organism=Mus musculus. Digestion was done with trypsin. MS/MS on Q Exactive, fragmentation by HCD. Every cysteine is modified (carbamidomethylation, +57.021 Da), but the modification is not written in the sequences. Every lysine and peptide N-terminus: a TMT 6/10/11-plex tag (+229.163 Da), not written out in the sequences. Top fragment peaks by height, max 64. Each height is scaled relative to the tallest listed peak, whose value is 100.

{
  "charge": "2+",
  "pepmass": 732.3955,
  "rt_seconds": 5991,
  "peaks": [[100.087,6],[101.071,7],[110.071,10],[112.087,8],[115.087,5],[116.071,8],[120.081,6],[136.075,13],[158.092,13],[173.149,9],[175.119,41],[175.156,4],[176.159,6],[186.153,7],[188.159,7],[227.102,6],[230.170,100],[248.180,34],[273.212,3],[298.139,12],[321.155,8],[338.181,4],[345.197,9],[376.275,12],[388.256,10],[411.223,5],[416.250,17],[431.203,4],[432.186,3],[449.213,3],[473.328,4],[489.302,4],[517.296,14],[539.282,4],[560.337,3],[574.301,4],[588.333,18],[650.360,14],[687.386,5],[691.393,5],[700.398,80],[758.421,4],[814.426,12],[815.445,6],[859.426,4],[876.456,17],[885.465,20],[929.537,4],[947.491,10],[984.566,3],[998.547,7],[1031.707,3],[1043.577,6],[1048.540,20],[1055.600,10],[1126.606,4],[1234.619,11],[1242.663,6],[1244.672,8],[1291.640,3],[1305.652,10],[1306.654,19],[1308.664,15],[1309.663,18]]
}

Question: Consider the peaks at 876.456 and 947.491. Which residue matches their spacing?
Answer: The residue matching the gap of 71.035 is alanine (A), residue mass 71.037.

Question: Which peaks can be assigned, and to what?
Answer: {"whole tag": 230.170, "y1+": 175.119, "y9+": 1048.540, "b6+": 885.465, "b3+": 588.333, "y7+": 876.456, "b1+": 416.250, "y5+": 650.360, "b2+": 517.296, "y1-NH3+": 158.092, "imm. Y": 136.075, "b5+": 814.426, "APE internal": 298.139, "y8+": 947.491, "a1+": 388.256, "y2-NH3+": 321.155, "imm. R-NH3": 112.087, "imm. Q": 101.071, "b7+": 998.547, "PEAI internal": 411.223, "y2+": 338.181, "b8+": 1126.606, "PEAIQ internal": 539.282, "y7-NH3+": 859.426, "a2+": 489.302, "a3+": 560.337, "y3-NH3+": 449.213}

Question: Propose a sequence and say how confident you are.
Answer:
- WTAPEAIQYR: 99%

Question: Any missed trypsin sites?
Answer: None present.